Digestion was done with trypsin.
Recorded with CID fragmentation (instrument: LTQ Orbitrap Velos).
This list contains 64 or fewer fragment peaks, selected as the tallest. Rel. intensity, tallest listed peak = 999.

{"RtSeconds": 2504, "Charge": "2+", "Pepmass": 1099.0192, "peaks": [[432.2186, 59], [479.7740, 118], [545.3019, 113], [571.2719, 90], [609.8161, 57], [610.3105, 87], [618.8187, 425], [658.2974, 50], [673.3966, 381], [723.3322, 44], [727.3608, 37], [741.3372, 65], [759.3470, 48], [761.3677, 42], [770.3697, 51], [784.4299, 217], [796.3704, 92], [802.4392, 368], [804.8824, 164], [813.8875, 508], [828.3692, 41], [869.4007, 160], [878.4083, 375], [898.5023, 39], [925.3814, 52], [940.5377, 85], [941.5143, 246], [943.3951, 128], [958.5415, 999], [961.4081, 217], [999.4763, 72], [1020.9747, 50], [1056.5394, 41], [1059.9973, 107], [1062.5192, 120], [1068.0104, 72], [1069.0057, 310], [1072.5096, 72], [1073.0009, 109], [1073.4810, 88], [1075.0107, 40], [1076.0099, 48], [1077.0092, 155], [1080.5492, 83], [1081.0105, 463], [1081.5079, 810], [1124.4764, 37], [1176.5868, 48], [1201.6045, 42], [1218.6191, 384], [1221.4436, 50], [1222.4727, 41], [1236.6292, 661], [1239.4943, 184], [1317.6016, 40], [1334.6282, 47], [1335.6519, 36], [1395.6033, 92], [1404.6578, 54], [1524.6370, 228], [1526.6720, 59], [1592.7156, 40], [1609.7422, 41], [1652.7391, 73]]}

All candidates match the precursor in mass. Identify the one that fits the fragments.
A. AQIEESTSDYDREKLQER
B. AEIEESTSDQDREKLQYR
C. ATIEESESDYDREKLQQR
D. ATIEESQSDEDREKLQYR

(A)
Series b and y, matched ions: 20 for A, 0 for B, 0 for C and 4 for D.

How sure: 0.99
Fragment assignments: 432.2186 = y(3) | 545.3019 = y(4) | 673.3966 = y(5) | 802.4392 = y(6) | 958.5415 = y(7) | 1236.6292 = y(9) | 618.8187 = y(9)++ | 770.3697 = y(12)++ | 813.8875 = y(13)++ | 878.4083 = y(14)++ | 999.4763 = y(16)++ | 571.2719 = b(5) | 658.2974 = b(6) | 759.3470 = b(7) | 961.4081 = b(9) | 1124.4764 = b(10) | 1239.4943 = b(11) | 1395.6033 = b(12) | 1524.6370 = b(13) | 1652.7391 = b(14) | 784.4299 = y(6)-H2O | 940.5377 = y(7)-H2O | 941.5143 = y(7)-NH3 | 1056.5394 = y(8)-NH3 | 1218.6191 = y(9)-H2O | 609.8161 = y(9)-H2O++ | 610.3105 = y(9)-NH3++ | 1334.6282 = y(10)-NH3 | 761.3677 = y(12)-H2O++ | 1609.7422 = y(13)-NH3 | 804.8824 = y(13)-H2O++ | 869.4007 = y(14)-H2O++ | 741.3372 = b(7)-H2O | 828.3692 = b(8)-H2O | 943.3951 = b(9)-H2O | 1222.4727 = b(11)-NH3